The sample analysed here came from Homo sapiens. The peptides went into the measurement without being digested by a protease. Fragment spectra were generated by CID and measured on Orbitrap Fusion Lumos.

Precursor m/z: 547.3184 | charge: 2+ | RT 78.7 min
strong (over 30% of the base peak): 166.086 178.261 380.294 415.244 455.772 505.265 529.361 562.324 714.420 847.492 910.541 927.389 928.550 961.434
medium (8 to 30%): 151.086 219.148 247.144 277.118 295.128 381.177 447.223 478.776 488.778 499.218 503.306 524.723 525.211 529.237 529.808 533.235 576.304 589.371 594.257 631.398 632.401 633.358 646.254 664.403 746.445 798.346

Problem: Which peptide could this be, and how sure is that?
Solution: VFTLKPLEF
Assignment confidence: 0.99

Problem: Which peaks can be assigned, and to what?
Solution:
166.09 → y1
219.15 → a2
247.14 → b2
277.12 → y2-H2O
295.13 → y2
415.24 → y7-H2O++
455.77 → b8-H2O++
488.78 → y8-H2O++
505.27 → y4
589.37 → b5
633.36 → y5
746.45 → y6
847.49 → y7
910.54 → b8-H2O
928.55 → b8

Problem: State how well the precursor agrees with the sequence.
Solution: m/z (calc) = 547.3182; error = +0.3 ppm.

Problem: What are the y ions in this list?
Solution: y1, y2, y4, y5, y6 and y7.